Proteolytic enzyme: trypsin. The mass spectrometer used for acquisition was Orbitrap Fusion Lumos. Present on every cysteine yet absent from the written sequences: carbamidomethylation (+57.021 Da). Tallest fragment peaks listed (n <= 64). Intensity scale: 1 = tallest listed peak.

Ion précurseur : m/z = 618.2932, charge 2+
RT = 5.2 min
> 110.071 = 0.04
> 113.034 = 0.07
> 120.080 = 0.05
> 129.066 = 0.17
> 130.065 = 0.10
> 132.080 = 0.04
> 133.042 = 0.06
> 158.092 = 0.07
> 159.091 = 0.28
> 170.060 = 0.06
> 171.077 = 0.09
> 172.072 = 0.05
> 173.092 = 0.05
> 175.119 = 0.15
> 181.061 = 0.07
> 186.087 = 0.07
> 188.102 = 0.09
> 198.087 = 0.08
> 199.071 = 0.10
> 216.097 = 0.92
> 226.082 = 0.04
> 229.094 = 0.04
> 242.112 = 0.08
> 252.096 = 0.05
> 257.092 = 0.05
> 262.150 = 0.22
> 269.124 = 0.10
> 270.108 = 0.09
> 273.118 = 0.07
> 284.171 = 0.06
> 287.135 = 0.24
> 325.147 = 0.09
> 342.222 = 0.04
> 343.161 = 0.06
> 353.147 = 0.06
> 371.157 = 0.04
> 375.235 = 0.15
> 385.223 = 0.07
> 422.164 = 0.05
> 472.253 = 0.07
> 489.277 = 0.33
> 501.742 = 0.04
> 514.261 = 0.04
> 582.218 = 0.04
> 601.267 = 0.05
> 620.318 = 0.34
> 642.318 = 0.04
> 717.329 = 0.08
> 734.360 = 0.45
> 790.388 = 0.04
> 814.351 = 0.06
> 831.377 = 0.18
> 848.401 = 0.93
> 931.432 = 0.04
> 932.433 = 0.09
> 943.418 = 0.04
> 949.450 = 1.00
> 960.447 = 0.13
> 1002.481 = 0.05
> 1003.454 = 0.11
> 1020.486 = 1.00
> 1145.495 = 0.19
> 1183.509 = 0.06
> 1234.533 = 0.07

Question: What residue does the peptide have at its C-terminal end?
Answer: Arginine (R)

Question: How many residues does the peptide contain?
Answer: It has 11 residues.

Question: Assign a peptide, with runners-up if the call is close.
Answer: TNATNNMNLSR
Confidence: 0.99

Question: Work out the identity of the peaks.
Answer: 158.092 y1-NH3, 173.092 internal AT, 175.119 y1, 186.087 internal NA, 188.102 a2, 198.087 b2-H2O, 199.071 b2-NH3, 216.097 b2, 229.094 internal NN, 262.150 y2, 269.124 b3-H2O, 270.108 b3-NH3, 287.135 b3, 371.157 b4-NH3, 375.235 y3, 472.253 y4-NH3, 489.277 y4, 501.742 y9-H2O++, 620.318 y5, 717.329 y6-NH3, 734.360 y6, 831.377 y7-NH3, 848.401 y7, 931.432 y8-H2O, 949.450 y8, 1002.481 y9-H2O, 1003.454 y9-NH3, 1020.486 y9

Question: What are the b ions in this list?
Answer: b2 and b3.

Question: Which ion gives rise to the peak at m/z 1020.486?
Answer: The peak at m/z 1020.486 comes from y9, that is, the last 9 residues (ATNNMNLSR), charge 1+.

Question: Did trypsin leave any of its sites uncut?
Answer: The peptide contains none.